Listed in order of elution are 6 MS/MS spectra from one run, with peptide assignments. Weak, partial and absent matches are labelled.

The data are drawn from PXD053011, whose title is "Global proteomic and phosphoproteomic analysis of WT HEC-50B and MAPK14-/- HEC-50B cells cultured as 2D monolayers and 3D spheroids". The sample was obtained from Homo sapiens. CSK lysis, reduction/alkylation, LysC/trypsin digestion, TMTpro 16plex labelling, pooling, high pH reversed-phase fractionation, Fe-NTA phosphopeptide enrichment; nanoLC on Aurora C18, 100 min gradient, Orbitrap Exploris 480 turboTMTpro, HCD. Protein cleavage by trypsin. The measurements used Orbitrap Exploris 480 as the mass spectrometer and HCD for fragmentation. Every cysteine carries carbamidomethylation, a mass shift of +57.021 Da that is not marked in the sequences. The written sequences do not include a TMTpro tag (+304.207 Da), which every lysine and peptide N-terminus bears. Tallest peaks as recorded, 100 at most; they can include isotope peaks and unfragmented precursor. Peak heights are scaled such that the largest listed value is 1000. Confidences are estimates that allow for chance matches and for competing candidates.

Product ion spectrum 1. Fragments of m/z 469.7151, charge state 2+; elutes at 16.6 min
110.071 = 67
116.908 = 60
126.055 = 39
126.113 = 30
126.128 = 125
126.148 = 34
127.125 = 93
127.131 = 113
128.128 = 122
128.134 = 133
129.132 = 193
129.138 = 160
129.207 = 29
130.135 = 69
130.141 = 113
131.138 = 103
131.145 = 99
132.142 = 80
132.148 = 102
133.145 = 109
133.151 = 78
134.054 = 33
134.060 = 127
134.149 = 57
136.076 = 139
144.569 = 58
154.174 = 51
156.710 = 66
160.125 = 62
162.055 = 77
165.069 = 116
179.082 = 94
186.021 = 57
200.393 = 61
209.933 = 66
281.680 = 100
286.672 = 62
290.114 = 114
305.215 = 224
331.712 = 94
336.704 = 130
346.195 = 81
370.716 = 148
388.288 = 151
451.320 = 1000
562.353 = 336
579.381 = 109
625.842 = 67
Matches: unknown

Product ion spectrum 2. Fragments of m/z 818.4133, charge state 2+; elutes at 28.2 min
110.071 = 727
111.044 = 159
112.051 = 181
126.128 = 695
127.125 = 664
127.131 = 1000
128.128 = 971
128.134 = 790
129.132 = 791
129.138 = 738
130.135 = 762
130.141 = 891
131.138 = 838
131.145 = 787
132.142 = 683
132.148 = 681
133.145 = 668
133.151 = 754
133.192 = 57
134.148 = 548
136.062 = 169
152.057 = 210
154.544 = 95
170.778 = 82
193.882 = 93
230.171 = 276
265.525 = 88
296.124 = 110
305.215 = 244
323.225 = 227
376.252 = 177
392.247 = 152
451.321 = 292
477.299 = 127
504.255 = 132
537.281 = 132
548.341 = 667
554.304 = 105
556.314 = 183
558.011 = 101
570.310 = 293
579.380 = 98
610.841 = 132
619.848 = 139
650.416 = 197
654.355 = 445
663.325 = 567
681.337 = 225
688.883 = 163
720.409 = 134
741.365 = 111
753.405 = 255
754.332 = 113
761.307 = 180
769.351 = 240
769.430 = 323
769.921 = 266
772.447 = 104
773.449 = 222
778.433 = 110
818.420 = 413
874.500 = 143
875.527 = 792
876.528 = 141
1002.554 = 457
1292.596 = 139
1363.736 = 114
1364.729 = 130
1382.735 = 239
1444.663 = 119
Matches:
1) SSS[Phospho]DPQAQK (confidence 0.40)
2) SS[Phospho]SDPQAQK (confidence 0.25)
3) none of these (confidence 0.35)
The site of the modification is ambiguous.
Identified fragments (best match): {"126.13": "reporter", "127.13": "reporter", "127.13": "reporter", "128.13": "reporter", "128.13": "reporter", "129.13": "reporter", "129.14": "reporter", "130.14": "reporter", "130.14": "reporter", "131.14": "reporter", "131.15": "reporter", "132.14": "reporter", "132.15": "reporter", "133.15": "reporter", "133.15": "reporter", "134.15": "reporter", "305.22": "whole tag", "392.25": "b1", "451.32": "y1", "579.38": "y2", "650.42": "y3", "663.33": "b4-H3PO4", "761.31": "b4", "769.43": "precursor-H3PO4 2+", "818.42": "precursor 2+", "875.53": "y5", "876.53": "y5 isotope"}

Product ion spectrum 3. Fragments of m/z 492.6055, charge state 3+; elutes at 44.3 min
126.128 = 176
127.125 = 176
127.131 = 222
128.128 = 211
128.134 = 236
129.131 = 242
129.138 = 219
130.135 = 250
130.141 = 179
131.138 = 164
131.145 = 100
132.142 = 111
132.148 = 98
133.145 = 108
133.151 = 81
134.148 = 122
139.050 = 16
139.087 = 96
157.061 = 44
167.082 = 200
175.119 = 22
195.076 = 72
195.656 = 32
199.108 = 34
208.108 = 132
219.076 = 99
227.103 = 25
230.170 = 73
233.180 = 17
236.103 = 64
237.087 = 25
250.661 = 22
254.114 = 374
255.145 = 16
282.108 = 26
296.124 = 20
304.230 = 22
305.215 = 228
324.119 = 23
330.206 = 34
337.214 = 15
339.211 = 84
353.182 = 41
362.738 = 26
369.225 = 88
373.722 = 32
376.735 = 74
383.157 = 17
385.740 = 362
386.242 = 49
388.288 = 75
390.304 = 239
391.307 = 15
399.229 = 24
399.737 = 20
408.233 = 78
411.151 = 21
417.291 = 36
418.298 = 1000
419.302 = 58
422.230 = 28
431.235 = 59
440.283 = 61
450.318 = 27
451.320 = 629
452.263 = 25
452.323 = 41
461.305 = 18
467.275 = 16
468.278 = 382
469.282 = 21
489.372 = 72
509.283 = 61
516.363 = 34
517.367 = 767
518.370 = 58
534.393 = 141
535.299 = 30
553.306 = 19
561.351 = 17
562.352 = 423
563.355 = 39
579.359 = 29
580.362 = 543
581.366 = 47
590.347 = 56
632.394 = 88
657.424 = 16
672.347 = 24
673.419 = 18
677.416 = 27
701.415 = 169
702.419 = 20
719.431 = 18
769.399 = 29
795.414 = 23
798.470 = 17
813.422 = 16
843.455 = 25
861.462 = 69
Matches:
1) IVDS[Phospho]PEK (confidence 0.80)
2) none of these (confidence 0.20)
Identified fragments: {"126.13": "reporter", "127.13": "reporter", "127.13": "reporter", "128.13": "reporter", "128.13": "reporter", "129.13": "reporter", "129.14": "reporter", "130.14": "reporter", "130.14": "reporter", "131.14": "reporter", "131.15": "reporter", "132.14": "reporter", "132.15": "reporter", "133.15": "reporter", "133.15": "reporter", "134.15": "reporter", "199.11": "int PE-CO", "227.10": "int PE", "305.22": "whole tag", "330.21": "y3-H2O 2+", "339.21": "y3 2+", "373.72": "y4-H3PO4 2+", "390.30": "a1", "391.31": "a1 isotope", "418.30": "b1", "419.30": "b1 isotope", "431.24": "y5-H3PO4 2+", "451.32": "y1", "452.32": "y1 isotope", "489.37": "a2", "517.37": "b2", "518.37": "b2 isotope", "562.35": "y2-H2O", "563.36": "y2-H2O isotope", "580.36": "y2", "581.37": "y2 isotope", "632.39": "b3", "677.42": "y3", "701.42": "b4-H3PO4", "702.42": "b4-H3PO4 isotope", "798.47": "b5-H3PO4", "861.46": "y5-H3PO4"}

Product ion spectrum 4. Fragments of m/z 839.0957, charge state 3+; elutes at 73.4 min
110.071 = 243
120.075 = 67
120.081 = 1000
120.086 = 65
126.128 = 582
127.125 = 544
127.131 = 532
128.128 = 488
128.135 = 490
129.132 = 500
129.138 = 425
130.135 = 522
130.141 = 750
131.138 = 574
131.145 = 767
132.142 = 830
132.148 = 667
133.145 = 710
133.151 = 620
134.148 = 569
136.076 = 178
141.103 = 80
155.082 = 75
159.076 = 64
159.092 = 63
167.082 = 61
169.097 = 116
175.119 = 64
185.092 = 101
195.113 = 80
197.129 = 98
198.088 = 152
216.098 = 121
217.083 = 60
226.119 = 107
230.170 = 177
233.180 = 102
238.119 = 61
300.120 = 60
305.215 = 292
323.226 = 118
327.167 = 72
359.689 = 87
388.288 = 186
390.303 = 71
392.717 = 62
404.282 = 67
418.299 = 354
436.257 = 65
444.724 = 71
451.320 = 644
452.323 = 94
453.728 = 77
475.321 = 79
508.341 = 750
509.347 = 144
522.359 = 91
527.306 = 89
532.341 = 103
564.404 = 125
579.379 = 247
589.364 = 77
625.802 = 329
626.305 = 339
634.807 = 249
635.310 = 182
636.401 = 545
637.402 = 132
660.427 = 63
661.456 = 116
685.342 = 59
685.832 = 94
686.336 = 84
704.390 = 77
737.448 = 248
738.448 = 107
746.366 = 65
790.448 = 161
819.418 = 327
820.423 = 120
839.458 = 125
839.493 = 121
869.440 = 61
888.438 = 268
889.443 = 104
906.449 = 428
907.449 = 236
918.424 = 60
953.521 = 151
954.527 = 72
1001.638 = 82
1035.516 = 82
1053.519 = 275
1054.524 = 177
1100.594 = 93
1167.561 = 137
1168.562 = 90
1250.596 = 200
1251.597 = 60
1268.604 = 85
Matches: not identified

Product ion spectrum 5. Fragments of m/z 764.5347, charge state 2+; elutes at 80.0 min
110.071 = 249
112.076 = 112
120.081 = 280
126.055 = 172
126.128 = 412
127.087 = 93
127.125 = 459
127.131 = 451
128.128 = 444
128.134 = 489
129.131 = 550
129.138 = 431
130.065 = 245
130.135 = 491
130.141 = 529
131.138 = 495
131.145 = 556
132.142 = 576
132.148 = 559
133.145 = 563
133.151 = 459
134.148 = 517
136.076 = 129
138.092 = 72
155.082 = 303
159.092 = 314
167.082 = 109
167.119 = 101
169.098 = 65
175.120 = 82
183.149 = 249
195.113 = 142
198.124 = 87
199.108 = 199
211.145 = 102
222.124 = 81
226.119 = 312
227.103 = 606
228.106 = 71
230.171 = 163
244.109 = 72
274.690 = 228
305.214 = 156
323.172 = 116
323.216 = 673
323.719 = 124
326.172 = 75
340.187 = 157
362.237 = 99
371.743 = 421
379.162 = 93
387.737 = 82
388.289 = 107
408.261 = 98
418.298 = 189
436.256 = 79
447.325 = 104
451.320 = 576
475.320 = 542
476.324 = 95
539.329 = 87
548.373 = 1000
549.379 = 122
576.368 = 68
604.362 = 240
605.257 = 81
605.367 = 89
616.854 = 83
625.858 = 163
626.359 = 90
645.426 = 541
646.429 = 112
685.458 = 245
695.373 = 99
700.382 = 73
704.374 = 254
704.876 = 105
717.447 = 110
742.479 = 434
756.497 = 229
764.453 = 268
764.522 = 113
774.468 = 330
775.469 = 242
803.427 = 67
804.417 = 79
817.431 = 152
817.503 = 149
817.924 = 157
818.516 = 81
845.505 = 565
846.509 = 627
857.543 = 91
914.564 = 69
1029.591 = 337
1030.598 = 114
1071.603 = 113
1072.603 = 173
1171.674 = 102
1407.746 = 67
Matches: unassigned

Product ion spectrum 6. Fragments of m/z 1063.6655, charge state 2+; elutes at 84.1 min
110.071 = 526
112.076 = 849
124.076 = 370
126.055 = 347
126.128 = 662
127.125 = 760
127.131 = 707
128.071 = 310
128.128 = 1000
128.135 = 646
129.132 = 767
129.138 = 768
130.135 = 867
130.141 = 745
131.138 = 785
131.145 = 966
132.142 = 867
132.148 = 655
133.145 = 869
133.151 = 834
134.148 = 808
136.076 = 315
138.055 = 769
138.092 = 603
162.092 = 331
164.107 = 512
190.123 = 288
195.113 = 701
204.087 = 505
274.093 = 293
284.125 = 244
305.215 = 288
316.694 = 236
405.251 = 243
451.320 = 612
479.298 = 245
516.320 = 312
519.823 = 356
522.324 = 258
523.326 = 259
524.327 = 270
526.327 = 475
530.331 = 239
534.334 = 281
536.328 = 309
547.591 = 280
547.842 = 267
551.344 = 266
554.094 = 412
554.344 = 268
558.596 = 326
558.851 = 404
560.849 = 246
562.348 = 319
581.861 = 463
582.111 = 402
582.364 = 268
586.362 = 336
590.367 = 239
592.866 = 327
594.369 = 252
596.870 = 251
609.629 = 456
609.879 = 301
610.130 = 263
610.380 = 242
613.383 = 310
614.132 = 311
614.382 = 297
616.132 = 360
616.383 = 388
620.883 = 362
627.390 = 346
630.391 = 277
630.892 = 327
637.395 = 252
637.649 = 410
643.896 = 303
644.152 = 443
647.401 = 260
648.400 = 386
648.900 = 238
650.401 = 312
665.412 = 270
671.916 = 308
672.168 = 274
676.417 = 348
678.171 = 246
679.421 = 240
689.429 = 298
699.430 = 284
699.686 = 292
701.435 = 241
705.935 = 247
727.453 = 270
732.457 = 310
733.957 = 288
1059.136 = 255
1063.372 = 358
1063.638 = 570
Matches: no peptide assigned